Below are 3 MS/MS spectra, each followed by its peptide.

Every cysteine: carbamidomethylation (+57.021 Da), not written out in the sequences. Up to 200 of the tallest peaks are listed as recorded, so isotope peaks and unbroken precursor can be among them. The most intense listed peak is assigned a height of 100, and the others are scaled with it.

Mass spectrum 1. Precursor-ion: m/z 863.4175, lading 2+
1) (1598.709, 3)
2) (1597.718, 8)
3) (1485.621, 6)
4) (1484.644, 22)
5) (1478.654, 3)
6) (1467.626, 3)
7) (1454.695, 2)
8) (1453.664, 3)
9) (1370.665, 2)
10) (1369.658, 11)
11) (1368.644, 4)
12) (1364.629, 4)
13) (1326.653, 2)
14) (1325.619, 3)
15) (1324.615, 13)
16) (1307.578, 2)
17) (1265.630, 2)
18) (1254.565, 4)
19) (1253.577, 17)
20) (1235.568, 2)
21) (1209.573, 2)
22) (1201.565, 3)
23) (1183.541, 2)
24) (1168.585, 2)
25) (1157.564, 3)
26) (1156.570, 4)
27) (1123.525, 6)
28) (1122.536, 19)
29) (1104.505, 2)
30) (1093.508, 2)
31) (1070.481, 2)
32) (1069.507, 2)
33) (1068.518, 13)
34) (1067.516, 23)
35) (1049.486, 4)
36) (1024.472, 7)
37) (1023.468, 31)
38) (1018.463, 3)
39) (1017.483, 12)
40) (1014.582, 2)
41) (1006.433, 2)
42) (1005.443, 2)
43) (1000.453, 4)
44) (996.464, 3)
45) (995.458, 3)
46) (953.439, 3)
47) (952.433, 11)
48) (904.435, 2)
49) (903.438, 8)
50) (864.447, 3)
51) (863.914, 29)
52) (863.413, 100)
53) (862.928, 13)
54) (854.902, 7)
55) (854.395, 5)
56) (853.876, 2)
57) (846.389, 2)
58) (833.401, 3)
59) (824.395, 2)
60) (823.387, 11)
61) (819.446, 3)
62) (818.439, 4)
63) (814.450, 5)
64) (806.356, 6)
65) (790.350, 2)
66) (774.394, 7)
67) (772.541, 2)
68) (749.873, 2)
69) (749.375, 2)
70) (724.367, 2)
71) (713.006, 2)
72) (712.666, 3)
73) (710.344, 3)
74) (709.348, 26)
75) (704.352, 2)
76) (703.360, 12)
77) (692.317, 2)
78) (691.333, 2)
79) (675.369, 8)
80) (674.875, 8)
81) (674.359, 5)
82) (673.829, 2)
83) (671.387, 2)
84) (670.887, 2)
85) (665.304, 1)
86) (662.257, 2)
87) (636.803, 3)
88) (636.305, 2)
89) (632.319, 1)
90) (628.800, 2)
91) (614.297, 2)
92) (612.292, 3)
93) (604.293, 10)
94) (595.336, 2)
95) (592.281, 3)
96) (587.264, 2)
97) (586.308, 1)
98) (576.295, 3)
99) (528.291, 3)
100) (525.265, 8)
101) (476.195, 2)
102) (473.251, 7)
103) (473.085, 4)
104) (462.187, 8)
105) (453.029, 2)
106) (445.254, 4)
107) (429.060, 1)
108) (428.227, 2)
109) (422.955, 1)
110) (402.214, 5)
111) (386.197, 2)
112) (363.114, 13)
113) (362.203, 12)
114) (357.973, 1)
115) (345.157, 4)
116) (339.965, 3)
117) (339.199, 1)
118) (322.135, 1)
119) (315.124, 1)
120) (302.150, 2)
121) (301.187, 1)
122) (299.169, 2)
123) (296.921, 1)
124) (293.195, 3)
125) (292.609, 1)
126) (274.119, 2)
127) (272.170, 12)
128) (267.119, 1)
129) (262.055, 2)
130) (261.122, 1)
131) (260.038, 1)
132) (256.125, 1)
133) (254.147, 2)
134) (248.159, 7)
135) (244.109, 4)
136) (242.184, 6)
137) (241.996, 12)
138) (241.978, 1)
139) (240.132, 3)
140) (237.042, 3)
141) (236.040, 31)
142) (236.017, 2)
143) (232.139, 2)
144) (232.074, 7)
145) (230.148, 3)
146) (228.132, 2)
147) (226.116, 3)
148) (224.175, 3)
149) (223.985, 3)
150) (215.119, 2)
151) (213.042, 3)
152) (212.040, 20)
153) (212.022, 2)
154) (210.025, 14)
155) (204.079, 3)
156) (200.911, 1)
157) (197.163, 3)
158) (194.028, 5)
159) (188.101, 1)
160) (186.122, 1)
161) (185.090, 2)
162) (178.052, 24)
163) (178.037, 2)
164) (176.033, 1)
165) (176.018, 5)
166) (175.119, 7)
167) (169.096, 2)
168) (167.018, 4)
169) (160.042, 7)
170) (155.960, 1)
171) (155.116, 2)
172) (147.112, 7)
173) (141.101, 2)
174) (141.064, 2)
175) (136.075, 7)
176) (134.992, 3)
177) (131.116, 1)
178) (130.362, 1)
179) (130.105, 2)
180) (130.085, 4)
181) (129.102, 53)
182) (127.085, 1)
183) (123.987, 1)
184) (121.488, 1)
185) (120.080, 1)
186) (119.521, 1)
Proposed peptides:
* KLCAMVAENPSYNTK: 99%
Identified fragments: 129.10 = y_1-H2O, 130.09 = y_1-NH3, 130.11 = y_1-H2O iso1, 136.08 = imm. Y, 147.11 = y_1, 185.09 = internal PS, 204.08 = internal CA-CO, 224.18 = b_2-H2O, 230.15 = y_2-H2O, 232.07 = internal CA, 242.18 = b_2, 248.16 = y_2, 274.12 = internal LC, 302.15 = internal AMV, 315.12 = internal AEN, 345.16 = internal LCA, 362.20 = y_3, 363.11 = internal CAM, 402.21 = b_3, 445.25 = a_4, 462.19 = internal CAMV, 473.25 = b_4, 476.20 = internal LCAM, 525.27 = y_4, 576.30 = a_5, 587.26 = b_5-NH3, 592.28 = b_11-H2O^2, 604.29 = b_5, 612.29 = y_5, 675.37 = a_6, 691.33 = y_6-H2O, 692.32 = y_6-NH3, 703.36 = b_6, 704.35 = b_6 iso1, 709.35 = y_6, 710.34 = y_6 iso1, 774.39 = b_7, 806.36 = y_7-NH3, 823.39 = y_7, 824.40 = y_7 iso1, 854.90 = p-NH3^2, 863.41 = p^2, 863.91 = p^2 iso1, 903.44 = b_8, 904.44 = b_8 iso1, 952.43 = y_8, 953.44 = y_8 iso1, 1000.45 = b_9-NH3, 1006.43 = y_9-NH3, 1017.48 = b_9, 1023.47 = y_9, 1024.47 = y_9 iso1, 1122.54 = y_10, 1123.53 = y_10 iso1, 1183.54 = b_11-H2O, 1201.57 = b_11, 1235.57 = y_11-H2O, 1253.58 = y_11, 1254.57 = y_11 iso1, 1307.58 = y_12-NH3, 1324.62 = y_12, 1325.62 = y_12 iso1, 1364.63 = b_12, 1467.63 = y_13-NH3, 1478.65 = b_13, 1484.64 = y_13, 1597.72 = y_14, 1598.71 = y_14 iso1

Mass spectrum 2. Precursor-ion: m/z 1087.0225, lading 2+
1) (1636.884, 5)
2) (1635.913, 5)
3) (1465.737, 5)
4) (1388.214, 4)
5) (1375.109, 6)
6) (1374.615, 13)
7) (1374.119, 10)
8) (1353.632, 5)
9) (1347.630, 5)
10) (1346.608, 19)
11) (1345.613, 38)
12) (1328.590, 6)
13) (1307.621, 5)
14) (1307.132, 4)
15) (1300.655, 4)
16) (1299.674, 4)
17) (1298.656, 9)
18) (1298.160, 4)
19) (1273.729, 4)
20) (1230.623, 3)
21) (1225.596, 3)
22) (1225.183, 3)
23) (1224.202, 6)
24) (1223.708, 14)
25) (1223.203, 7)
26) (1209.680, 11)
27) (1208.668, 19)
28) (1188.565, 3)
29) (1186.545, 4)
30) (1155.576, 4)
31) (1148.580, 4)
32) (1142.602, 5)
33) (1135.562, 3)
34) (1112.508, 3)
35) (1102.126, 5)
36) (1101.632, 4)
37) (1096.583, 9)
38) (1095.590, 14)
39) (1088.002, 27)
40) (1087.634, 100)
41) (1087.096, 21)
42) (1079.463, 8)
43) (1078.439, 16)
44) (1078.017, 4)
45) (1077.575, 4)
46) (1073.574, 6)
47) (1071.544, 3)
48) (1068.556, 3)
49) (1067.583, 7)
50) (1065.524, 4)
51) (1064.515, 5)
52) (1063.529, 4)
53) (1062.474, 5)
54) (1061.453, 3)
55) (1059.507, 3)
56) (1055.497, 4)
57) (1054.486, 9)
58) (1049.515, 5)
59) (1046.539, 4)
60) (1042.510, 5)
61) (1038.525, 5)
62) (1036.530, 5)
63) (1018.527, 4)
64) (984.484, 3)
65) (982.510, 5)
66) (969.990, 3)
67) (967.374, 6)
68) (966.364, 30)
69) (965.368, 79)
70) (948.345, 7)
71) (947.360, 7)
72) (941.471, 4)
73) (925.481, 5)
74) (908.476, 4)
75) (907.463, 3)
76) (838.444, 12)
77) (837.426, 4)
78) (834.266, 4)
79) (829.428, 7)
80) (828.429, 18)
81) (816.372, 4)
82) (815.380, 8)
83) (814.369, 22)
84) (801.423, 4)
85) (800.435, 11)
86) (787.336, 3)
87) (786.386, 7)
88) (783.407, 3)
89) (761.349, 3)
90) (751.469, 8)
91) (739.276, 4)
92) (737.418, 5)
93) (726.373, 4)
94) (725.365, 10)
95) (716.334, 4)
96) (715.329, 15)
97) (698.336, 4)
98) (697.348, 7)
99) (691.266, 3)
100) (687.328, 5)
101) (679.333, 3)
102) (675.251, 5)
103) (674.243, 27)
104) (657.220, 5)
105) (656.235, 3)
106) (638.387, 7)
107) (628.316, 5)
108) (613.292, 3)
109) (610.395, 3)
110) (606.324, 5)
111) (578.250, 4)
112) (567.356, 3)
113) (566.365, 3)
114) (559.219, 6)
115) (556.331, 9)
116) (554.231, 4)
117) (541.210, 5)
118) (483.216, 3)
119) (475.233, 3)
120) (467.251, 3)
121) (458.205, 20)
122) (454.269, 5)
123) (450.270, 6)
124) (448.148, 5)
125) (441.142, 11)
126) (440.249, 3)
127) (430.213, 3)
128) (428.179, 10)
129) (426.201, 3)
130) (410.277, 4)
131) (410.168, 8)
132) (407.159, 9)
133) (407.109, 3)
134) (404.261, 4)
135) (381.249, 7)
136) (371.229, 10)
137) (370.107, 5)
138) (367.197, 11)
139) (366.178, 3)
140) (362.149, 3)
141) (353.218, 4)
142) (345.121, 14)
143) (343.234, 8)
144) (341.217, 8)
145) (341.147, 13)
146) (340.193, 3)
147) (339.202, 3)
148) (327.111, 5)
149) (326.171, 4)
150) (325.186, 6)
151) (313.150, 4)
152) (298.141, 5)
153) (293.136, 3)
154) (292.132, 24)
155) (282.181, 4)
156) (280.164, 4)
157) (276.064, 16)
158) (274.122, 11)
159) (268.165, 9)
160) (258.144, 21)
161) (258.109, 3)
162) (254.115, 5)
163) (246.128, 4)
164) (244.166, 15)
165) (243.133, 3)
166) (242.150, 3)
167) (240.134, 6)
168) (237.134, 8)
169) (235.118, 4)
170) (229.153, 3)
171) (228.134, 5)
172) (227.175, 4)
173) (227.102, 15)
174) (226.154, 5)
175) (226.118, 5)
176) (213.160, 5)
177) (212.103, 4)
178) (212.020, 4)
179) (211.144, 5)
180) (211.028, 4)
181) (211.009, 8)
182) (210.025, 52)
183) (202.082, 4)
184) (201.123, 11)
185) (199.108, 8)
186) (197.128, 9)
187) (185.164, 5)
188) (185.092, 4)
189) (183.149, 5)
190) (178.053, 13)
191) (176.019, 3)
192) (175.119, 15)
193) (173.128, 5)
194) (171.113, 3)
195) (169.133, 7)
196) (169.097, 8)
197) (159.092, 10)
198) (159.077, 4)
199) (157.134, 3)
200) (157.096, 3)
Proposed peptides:
* SLGLPSCIPGLLPENSMDCI: 99%
Identified fragments: 173.13 = a_2, 201.12 = b_2, 240.13 = b_3-H2O, 258.14 = b_3, 268.17 = internal GLP, 274.12 = y_2-H2O, 292.13 = y_2, 293.14 = y_2 iso1, 327.11 = internal PSC-H2O, 341.15 = internal PEN, 343.23 = a_4, 345.12 = internal PSC, 353.22 = b_4-H2O, 371.23 = b_4, 381.25 = internal LGLP, 407.11 = internal MDC, 407.16 = y_3, 428.18 = internal PENS, 448.15 = internal NSMD, 450.27 = b_5-H2O, 458.21 = internal LPSC, 559.22 = internal PENSM, 674.24 = internal PENSMD, 675.25 = internal PENSMD iso1, 739.28 = y_6, 800.44 = a_8, 828.43 = b_8, 829.43 = b_8 iso1, 907.46 = b_9-H2O, 908.48 = b_9-H2O iso1, 925.48 = b_9, 947.36 = y_8-H2O, 948.35 = y_8-NH3, 965.37 = y_8, 966.36 = y_8 iso1, 967.37 = y_8 iso2, 982.51 = b_10, 1067.58 = a_11, 1077.58 = b_11-H2O, 1078.02 = p-H2O^2, 1095.59 = b_11, 1096.58 = b_11 iso1, 1208.67 = b_12, 1209.68 = b_12 iso1, 1328.59 = y_12-NH3, 1345.61 = y_12, 1346.61 = y_12 iso1, 1347.63 = y_12 iso2

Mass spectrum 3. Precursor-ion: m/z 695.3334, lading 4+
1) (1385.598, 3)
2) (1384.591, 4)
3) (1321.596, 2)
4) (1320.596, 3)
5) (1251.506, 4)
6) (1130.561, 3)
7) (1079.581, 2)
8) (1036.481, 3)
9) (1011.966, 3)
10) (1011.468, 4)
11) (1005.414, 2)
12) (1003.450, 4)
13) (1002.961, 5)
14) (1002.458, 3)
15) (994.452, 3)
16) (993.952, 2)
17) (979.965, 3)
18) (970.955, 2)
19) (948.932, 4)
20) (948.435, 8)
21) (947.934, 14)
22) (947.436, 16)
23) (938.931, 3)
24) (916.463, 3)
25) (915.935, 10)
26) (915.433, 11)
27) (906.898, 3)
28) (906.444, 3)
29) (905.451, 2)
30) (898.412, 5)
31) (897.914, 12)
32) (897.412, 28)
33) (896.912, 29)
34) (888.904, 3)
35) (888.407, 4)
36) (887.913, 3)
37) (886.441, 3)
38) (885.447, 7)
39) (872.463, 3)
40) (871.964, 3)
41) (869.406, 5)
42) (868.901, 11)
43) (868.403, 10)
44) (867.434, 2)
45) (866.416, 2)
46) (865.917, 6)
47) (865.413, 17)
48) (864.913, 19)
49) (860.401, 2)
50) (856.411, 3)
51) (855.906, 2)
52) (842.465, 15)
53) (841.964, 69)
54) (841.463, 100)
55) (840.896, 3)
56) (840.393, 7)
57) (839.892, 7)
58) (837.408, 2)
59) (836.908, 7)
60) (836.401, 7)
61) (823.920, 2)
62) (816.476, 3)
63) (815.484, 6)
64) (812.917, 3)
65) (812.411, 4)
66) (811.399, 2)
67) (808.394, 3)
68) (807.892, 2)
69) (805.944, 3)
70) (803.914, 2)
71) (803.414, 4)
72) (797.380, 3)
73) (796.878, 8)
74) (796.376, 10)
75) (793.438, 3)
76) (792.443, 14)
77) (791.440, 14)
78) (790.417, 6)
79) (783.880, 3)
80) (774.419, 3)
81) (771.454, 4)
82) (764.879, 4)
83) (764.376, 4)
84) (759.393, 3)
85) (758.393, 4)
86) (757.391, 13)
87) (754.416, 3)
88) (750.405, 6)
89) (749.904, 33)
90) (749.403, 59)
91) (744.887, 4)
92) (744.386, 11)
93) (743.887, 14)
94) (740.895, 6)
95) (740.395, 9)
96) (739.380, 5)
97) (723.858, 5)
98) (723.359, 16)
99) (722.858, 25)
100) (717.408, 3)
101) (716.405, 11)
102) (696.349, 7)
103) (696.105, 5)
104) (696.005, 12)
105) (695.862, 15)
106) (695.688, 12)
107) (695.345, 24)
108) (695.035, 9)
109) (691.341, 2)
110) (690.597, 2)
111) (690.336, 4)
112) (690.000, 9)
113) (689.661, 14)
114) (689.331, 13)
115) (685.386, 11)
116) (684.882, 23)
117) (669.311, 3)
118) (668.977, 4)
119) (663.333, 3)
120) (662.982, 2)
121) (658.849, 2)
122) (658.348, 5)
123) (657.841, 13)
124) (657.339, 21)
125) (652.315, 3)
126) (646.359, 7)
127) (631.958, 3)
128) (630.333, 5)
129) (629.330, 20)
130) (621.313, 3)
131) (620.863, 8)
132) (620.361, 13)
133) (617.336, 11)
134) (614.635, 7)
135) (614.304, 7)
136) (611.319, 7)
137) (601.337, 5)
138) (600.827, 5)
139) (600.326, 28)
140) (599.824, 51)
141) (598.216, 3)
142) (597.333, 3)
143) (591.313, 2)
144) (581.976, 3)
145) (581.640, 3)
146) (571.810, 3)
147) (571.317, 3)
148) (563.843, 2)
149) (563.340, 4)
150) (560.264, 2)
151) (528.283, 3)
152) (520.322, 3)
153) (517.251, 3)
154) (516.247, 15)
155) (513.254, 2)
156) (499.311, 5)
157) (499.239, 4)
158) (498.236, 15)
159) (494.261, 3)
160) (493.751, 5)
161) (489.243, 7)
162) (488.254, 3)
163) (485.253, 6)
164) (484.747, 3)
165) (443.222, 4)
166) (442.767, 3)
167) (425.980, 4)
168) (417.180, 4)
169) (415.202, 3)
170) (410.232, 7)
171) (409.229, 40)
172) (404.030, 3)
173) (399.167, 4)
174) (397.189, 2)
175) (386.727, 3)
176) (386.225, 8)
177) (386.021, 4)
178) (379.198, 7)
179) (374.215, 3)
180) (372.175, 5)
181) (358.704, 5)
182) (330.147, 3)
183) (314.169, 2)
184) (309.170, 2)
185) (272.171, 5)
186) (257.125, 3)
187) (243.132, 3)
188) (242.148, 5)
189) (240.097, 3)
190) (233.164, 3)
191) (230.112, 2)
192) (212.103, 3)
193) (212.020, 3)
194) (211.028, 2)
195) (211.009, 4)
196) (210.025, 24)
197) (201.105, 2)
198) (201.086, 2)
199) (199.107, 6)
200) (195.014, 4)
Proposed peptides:
* TPMSVLQQTGGSM(+15.99)MDGPGPRIPDHPR: 90%
* TPMSVLQQTGGSMM(+15.99)DGPGPRIPDHPR: 5%
Same sequence; the site is what is uncertain.
Identified fragments for the leading candidate: 199.11 = b_2, 212.10 = internal GPG, 230.11 = internal QT, 242.15 = internal LQ, 257.13 = internal QQ, 272.17 = y_2, 330.15 = b_3, 399.17 = b_4-H2O, 409.23 = y_3, 410.23 = y_3 iso1, 415.20 = internal PMSV, 417.18 = b_4, 488.25 = a_5, 498.24 = b_5-H2O, 499.24 = b_5-H2O iso1, 516.25 = b_5, 517.25 = b_5 iso1, 528.28 = internal PMSVL, 560.26 = y_15^3, 571.32 = y_10^2, 571.81 = y_10^2 iso1, 591.31 = y_11-NH3^2, 599.82 = y_11^2, 600.33 = y_11^2 iso1, 600.83 = y_11^2 iso2, 601.34 = a_6, 611.32 = b_6-H2O, 621.31 = y_5, 629.33 = b_6, 630.33 = b_6 iso1, 631.96 = y_18^3, 657.34 = y_12^2, 657.84 = y_12^2 iso1, 658.35 = y_12^2 iso2, 658.85 = y_12^2 iso3, 722.86 = y_13^2, 723.36 = y_13^2 iso1, 723.86 = y_13^2 iso2, 739.38 = b_7-H2O, 757.39 = b_7, 758.39 = b_7 iso1, 759.39 = b_7 iso2, 764.38 = y_14-CH4SO^2, 764.88 = y_14-CH4SO^2 iso1, 796.38 = y_14^2, 796.88 = y_14^2 iso1, 797.38 = y_14^2 iso2, 807.89 = y_15-CH4SO^2, 808.39 = y_15-CH4SO^2 iso1, 836.40 = y_16-CH4SO^2, 836.91 = y_16-CH4SO^2 iso1, 837.41 = y_16-CH4SO^2 iso2, 839.89 = y_15^2, 840.39 = y_15^2 iso1, 840.90 = y_15^2 iso2, 864.91 = y_17-CH4SO^2, 865.41 = y_17-CH4SO^2 iso1, 865.92 = y_17-CH4SO^2 iso2, 866.42 = y_17-CH4SO^2 iso3, 867.43 = b_8-H2O, 868.40 = y_16^2, 868.90 = y_16^2 iso1, 869.41 = y_16^2 iso2, 885.45 = b_8, 886.44 = b_8 iso1, 887.91 = y_17-H2O^2, 888.41 = y_17-NH3^2, 888.90 = y_17-NH3^2 iso1, 896.91 = y_17^2, 897.41 = y_17^2 iso1, 897.91 = y_17^2 iso2, 898.41 = y_17^2 iso3, 915.43 = y_18-CH4SO^2, 915.94 = y_18-CH4SO^2 iso1, 938.93 = y_18-NH3^2, 947.44 = y_18^2, 947.93 = y_18^2 iso1, 948.44 = y_18^2 iso2, 948.93 = y_18^2 iso3, 1002.46 = y_19-H2O^2, 1002.96 = y_19-NH3^2, 1003.45 = y_19-NH3^2 iso1, 1011.47 = y_19^2, 1011.97 = y_19^2 iso1

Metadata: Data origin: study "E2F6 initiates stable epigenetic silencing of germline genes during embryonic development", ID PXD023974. The specimen is from Mus musculus. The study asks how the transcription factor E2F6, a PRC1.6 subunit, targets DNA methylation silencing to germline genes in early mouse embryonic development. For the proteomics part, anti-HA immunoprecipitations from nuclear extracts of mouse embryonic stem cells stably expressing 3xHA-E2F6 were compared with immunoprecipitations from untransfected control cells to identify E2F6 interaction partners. Spectra from Q Exactive Plus.